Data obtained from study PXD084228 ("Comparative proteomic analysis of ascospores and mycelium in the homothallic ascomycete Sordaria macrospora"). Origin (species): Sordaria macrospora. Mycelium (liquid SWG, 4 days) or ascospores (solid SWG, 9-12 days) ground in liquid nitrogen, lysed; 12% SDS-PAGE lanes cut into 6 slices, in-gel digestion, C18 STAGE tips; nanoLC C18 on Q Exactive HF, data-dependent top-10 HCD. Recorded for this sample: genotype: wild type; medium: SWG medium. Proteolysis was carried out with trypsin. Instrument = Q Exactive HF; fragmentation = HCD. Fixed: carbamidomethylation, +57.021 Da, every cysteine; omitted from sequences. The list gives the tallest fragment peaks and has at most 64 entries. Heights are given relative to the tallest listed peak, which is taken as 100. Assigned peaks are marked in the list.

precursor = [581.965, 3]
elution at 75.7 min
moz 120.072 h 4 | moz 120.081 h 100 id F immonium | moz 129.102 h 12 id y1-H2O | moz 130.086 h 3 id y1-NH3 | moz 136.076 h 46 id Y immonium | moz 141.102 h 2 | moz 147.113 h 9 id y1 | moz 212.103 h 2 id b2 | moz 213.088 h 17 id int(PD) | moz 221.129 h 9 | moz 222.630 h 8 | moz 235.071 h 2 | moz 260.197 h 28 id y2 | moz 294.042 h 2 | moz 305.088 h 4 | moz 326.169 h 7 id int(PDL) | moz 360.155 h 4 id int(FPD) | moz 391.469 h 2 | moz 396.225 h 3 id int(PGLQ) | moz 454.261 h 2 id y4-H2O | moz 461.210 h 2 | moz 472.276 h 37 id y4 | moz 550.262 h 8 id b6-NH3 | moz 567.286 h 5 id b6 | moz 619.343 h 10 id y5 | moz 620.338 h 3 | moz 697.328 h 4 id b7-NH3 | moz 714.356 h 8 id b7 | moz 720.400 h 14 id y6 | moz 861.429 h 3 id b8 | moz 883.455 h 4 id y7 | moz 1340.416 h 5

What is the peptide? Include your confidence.
NPGLQGFFYTFPDLK, 0.99

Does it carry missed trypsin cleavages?
Count: 0.

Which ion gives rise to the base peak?
m/z: 120.081 | Ion: F immonium | Description: the immonium ion of phenylalanine